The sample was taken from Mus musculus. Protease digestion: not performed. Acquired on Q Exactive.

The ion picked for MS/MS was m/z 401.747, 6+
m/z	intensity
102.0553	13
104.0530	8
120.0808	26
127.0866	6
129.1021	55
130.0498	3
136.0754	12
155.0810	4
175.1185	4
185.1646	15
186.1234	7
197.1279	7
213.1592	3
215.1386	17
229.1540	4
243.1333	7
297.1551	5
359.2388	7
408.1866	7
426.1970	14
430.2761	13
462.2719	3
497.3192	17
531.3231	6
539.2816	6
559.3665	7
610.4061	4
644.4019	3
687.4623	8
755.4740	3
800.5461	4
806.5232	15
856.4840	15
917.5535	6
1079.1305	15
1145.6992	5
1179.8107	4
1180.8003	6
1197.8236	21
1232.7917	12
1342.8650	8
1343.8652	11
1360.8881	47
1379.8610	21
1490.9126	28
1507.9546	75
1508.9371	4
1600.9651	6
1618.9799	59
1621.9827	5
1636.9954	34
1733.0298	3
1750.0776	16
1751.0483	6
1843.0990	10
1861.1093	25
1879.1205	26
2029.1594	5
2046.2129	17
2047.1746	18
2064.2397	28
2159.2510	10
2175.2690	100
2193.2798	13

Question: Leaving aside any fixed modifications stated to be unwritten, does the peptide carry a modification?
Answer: No.

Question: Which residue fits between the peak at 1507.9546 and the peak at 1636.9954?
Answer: They sit 129.0408 apart, and that matches glutamate (E) (residue mass 129.0426).

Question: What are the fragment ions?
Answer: 559.3665 (y5), 687.4623 (y6 +K), 800.5461 (y7 +I), 1197.8236 (y10 +LRK), 1360.8881 (y11 +Y), 1507.9546 (y12 +F), 1636.9954 (y13 +E), 1750.0776 (y14 +L), 1879.1205 (y15 +E), 2064.2397 (y17 +GK), 2193.2798 (y18 +E), 213.1592 (b2 +VL), 129.1021 (y1-18), 186.1234 (y2-18), 1180.8003 (y10-17), 1343.8652 (y11-17), 1618.9799 (y13-18), 1861.1093 (y15-18), 2046.2129 (y17-18), 2175.2690 (y18-18), 185.1646 (a2), 215.1386 (int(LE-28)), 243.1333 (int(LE)), 102.0553 (immonium E), 120.0808 (immonium F), 136.0754 (immonium Y)

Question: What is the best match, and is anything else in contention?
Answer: VLEGKELEFYLRKIKARKGK
Certainty: very high, 99%

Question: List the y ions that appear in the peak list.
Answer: y5, y6, y7, y10, y11, y12, y13, y14, y15, y17 and y18.

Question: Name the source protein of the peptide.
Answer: Small ribosomal subunit protein eS8 (Rps8, P62242), residues 189 to 208.

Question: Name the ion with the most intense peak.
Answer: m/z 2175.2690 is due to y18-18, that is, the last 18 residues (EGKELEFYLRKIKARKGK), charge 1+ after loss of water.